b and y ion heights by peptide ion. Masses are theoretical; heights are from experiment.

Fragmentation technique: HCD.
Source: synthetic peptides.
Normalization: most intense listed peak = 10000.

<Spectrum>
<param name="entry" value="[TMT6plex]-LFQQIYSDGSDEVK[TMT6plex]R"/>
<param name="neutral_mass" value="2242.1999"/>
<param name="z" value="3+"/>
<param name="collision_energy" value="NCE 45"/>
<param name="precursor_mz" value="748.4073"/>
<productMz>343.25 490.32 618.38 175.12 746.44 1019.57 380.75 510.29 760.49 859.52 1384.69 1221.63 316.23 631.45 532.38 1134.60 611.32 692.85 1022.59 567.80 875.51 1497.77 266.69 438.26 1224.65 1483.73</productMz>
<ab>10000 8301 8301 6899 6299 3401 3101 2700 2300 1500 1100 1000 900 900 700 500 400 400 400 300 300 300 200 200 200 200</ab>
<label>"b1" "b2" "b3" "y1" "b4" "y7" "y4^2" "y7^2" "y4" "b5" "y10" "y9" "y3^2" "y3" "y2" "y8" "y9^2" "y10^2" "b6" "y8^2" "y5" "y11" "y2^2" "y5^2" "b8" "b11"</label>
</Spectrum>

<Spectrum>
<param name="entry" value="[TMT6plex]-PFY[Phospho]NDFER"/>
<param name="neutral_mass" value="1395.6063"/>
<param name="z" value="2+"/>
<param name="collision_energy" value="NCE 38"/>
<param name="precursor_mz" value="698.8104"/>
<productMz>451.23 175.12 946.39 474.29 1222.50 304.16 717.32 831.36 566.26 1093.46 1070.40 923.33 680.30 327.22</productMz>
<ab>10000 7998 6499 3101 2400 1300 1000 1000 800 700 600 500 400 200</ab>
<label>"y3" "y1" "b5" "b2" "b7" "y2" "b3" "b4" "y4" "b6" "y7" "y6" "y5" "b1"</label>
</Spectrum>

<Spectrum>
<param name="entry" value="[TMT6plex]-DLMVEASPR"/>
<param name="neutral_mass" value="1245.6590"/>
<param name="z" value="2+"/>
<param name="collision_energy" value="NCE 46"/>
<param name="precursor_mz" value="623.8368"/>
<productMz>589.32 345.20 458.28 688.39 817.43 175.12 272.17 430.24 902.48 359.20 559.28 658.35 888.47 395.20</productMz>
<ab>10000 8799 7202 4199 3501 3401 2900 2200 1600 1000 500 500 500 200</ab>
<label>"b3" "b1" "b2" "b4" "b5" "y1" "y2" "y4" "y8" "y3" "y5" "y6" "b6" "y7^2"</label>
</Spectrum>

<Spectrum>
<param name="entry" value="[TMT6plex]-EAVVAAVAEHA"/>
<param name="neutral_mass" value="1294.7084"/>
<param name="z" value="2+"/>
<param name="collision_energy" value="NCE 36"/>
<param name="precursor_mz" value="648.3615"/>
<productMz>227.11 770.46 699.42 628.39 529.32 869.53 940.57 1069.61 430.25 356.16 427.19 359.21 603.84 526.26 597.30 668.34</productMz>
<ab>10000 6899 4199 3401 3000 2800 2200 2100 1500 1400 1300 1100 1000 300 200 100</ab>
<label>"y2" "b6" "b5" "b4" "b3" "b7" "b8" "b9" "b2" "y3" "y4" "b1" "b10^2" "y5" "y6" "y7"</label>
</Spectrum>

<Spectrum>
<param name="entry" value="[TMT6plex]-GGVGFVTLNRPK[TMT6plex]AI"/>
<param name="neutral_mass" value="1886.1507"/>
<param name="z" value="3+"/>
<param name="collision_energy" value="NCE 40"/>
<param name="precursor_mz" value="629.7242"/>
<productMz>657.45 647.37 500.30 746.44 615.86 847.49 443.28 344.21 1141.73 722.95 800.99 520.84 560.40 571.37 772.48 287.19 1074.61 927.59 1240.79 1444.88 407.28 694.43 1040.68 620.90</productMz>
<ab>10000 7598 4700 3701 2600 2300 1700 1500 1500 1400 1200 800 800 800 800 700 700 600 600 600 400 400 400 300</ab>
<label>"y4" "b5" "b4" "b6" "b10^2" "b7" "b3" "b2" "y8" "y11^2" "y13^2" "y7^2" "y3" "y8^2" "y12^2" "b1" "b9" "y6" "y9" "y11" "y5^2" "y10^2" "y7" "y9^2"</label>
</Spectrum>

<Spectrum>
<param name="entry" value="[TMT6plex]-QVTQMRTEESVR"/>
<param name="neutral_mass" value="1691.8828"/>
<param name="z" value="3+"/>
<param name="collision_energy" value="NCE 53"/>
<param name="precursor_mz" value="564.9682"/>
<productMz>175.12 358.23 457.30 361.22 490.26 558.34 274.19 720.35 619.30 686.40 817.44 487.28</productMz>
<ab>10000 9600 2800 2100 1200 1200 900 700 600 600 300 200</ab>
<label>"y1" "b1" "b2" "y3" "y4" "b3" "y2" "y6" "y5" "b4" "b5" "b6^2"</label>
</Spectrum>

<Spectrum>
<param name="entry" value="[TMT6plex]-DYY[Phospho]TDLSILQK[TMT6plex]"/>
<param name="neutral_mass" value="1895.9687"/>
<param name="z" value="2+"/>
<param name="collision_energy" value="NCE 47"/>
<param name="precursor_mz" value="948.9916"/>
<productMz>345.20 967.36 508.26 376.28 504.33 617.42 751.29 1080.45 852.34 730.50</productMz>
<ab>10000 4500 3501 3401 1801 1200 1200 700 500 400</ab>
<label>"b1" "b5" "b2" "y1" "y2" "y3" "b3" "b6" "b4" "y4"</label>
</Spectrum>

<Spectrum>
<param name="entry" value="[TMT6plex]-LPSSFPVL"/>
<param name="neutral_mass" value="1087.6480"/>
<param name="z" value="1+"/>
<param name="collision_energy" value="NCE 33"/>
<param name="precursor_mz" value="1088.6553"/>
<productMz>343.25 614.37 328.22 761.44 527.34 231.17 746.41 440.31 475.29 858.49 957.56</productMz>
<ab>10000 3999 3899 3899 1300 1200 1200 500 400 300 300</ab>
<label>"b1" "b4" "y3" "b5" "b3" "y2" "y7" "b2" "y4" "b6" "b7"</label>
</Spectrum>

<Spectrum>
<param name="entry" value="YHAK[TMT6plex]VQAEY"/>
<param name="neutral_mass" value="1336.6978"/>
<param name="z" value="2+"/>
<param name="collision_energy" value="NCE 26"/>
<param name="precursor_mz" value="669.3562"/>
<productMz>578.82 514.30 1037.58 478.78 301.13 587.82 414.75 966.55 729.42 828.49 372.17 956.55 365.22 510.22 311.12</productMz>
<ab>10000 7500 7202 6802 4500 3101 2100 2000 1801 1801 1000 1000 800 800 500</ab>
<label>"b8^2" "b7^2" "y7" "b6^2" "b2" "y8^2" "b5^2" "y6" "b4" "b5" "b3" "b6" "b4^2" "y4" "y2"</label>
</Spectrum>